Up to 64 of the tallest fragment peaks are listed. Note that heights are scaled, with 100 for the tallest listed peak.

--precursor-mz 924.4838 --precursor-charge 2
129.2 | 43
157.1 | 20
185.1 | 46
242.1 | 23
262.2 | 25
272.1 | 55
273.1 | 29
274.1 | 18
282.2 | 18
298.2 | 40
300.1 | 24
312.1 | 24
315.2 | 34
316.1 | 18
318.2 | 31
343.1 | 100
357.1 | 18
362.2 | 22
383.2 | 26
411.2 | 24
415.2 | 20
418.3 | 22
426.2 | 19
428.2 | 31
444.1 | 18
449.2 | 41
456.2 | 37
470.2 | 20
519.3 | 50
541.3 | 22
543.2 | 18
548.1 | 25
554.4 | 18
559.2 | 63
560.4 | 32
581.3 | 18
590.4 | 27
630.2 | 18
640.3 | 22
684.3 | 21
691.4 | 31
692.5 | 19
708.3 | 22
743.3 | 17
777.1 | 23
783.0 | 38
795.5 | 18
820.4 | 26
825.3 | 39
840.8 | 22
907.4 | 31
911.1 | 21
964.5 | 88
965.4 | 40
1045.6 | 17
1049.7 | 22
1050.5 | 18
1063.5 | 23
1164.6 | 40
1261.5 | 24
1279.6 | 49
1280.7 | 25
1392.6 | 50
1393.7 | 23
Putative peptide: GVDAILDTVGSETATTGLK, probability 99%
Mods: none
Theoretical neutral mass: 1846.9524 Da
Mass error: +0.4 ppm
Matched intensity: 51%
Cleavages seen: 14 of 18
Neutral mass: 1846.953 Da
Order not shown by the fragments: G1-V2, T16-K19
Peak annotations: a2 or y1-18 129.2; b2 157.1; y2-18 242.1; b3 272.1; y3-17 300.1; a4 315.2; b4 343.1; y4 418.3; a5 428.2; b5 456.2; y5 519.3; a6 541.3; y6 590.4; y13(2+) 640.3; b7 684.3; y7 691.4; y8 820.4; y9 907.4; y10 964.5; y10+i 965.4; y11-18 1045.6; y11 1063.5; y12 1164.6; y13 1279.6; y13+i 1280.7; y14 1392.6; y14+i 1393.7

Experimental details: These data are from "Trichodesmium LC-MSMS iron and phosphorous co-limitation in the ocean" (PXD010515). Organism: Trichodesmium erythraeum IMS101. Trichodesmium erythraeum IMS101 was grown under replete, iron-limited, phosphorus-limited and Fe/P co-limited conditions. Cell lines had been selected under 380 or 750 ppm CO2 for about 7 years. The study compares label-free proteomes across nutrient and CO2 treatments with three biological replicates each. Recorded for this sample: strain: IMS101. Digested with trypsin. The instrument was Orbitrap Fusion. The fragment scans are low resolution (about ±0.5 m/z).